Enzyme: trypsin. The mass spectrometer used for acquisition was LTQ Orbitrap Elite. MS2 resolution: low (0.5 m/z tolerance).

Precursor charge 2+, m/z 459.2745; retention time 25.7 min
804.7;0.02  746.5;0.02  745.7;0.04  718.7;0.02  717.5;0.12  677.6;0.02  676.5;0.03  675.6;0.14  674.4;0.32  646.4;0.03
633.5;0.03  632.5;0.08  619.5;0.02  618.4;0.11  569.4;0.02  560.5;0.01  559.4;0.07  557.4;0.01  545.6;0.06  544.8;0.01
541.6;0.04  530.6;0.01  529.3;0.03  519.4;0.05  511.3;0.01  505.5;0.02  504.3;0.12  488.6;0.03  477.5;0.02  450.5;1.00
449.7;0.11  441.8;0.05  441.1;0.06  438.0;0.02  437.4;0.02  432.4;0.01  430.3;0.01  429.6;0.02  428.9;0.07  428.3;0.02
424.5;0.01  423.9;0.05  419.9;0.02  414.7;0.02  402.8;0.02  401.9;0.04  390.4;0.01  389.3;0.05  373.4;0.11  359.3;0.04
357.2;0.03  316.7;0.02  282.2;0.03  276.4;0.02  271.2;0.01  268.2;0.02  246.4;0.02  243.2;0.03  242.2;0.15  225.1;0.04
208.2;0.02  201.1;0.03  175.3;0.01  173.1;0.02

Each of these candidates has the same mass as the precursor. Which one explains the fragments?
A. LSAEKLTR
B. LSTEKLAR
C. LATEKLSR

The answer is A.

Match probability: 95%
Fragment assignments:
a2 173.1
b2 201.1
y3 389.3
y3 M+1 390.4
precursor-H2O^2 450.5
b5 529.3
y5 646.4
y6 717.5
y6 M+1 718.7